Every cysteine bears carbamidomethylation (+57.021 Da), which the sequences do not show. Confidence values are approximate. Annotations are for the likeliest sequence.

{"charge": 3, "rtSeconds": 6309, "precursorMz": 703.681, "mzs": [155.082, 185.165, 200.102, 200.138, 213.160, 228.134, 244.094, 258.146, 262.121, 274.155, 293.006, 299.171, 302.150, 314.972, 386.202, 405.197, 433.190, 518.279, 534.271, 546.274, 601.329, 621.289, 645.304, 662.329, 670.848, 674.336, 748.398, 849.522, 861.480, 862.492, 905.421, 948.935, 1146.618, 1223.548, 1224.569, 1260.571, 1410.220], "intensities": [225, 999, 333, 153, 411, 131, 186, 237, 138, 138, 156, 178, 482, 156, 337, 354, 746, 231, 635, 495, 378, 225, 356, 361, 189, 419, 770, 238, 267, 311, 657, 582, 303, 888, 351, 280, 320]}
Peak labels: {"185.165": "a2", "1223.548": "y11", "433.190": "internal-PGFM", "905.421": "y7", "534.271": "y4", "948.935": "y17^2", "546.274": "internal-PGFMI", "302.150": "internal-PGF", "674.336": "internal-PGFMIQ", "213.160": "b2", "662.329": "y5", "645.304": "y5-17", "386.202": "y3-17", "258.146": "y2-17", "155.082": "internal-PG", "244.094": "internal-NE", "299.171": "internal-IQG", "262.121": "internal-FN"}
Possible identities:
- VIPGFMIQGGGFNEQMQQK [90%]
Cleavages seen: 5 of 18
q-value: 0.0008
Residues whose order the peaks leave open: V1-I2, P3-Q8, G9-F12, N13-E14, M16-K19

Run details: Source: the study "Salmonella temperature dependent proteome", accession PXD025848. The sample under study is from Salmonella enterica subsp. enterica serovar Typhimurium str. 14028S. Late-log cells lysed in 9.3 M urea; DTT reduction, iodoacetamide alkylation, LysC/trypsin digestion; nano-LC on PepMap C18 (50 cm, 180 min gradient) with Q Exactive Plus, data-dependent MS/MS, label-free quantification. Sample details: strain: 14028s (NCTC 12023); genotype: wild type; material: whole cell lysate; treatment: growth temperature 20 °C; medium: LB medium. Digestion was done with trypsin.